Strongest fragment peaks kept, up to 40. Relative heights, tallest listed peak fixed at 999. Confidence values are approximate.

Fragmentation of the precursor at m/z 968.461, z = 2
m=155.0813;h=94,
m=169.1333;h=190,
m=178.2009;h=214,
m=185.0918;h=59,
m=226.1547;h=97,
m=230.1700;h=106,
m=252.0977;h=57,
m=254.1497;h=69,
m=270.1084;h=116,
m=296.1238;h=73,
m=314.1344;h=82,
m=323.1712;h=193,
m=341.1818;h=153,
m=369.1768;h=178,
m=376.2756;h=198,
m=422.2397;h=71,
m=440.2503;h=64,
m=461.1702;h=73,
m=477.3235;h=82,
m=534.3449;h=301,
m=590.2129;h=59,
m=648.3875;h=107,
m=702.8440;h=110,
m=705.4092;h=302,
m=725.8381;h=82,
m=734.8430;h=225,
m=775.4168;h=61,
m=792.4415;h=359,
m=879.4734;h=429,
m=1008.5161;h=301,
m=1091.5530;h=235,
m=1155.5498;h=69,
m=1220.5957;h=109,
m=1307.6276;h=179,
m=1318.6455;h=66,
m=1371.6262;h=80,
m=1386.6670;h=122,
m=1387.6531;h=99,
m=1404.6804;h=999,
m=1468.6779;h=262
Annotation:
376.28,y1
477.32,y2
534.34,y3
648.39,y4
705.41,y5
792.44,y6
879.47,y7
1008.52,y8
1155.55,y9
1371.63,y11
1468.68,y12
734.84,y12++
369.18,b4
775.42,y6-NH3
1091.55,y9-CH4SO
1220.60,y10-CH4SO
1307.63,y11-CH4SO
1404.68,y12-CH4SO
702.84,y12-CH4SO++
725.84,y12-H2O++
341.18,a4
155.08,int(GP)
185.09,int(PS)
254.15,int(GPV)
270.11,int(DGP)
296.12,int(PSE-H2O)
314.13,int(PSE)
461.17,int(PSEM[Oxidation])
590.21,int(PSEM[Oxidation]E)
230.17,whole tag
Assignment: VDGPVPSEM[Oxidation]ESSGNGTK[TMT6plex]
Confidence: 99%
Also possible: -
Calculated monoisotopic mass: 1934.9094 Da
Explained intensity: 83%
Bond coverage: 12 of 16
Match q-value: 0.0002
From protein: Melanoma inhibitory activity protein 2 (Mia2, Q91ZV0)
Taxon: Mus musculus
Observed mass: 1934.907 Da
Order taken from the database: V1-P4, S7-E8

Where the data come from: Species: Mus musculus. Recorded for this sample: run type: fraction series; material: liver; genotype: Hlcs floxed; time: 24 h fasted; tmt mix: eGFP-injected control and iCre-injected Hlcs liver knockout; fraction: 18. The sample was digested using trypsin. Instrument = Orbitrap Fusion Lumos; fragmentation = HCD.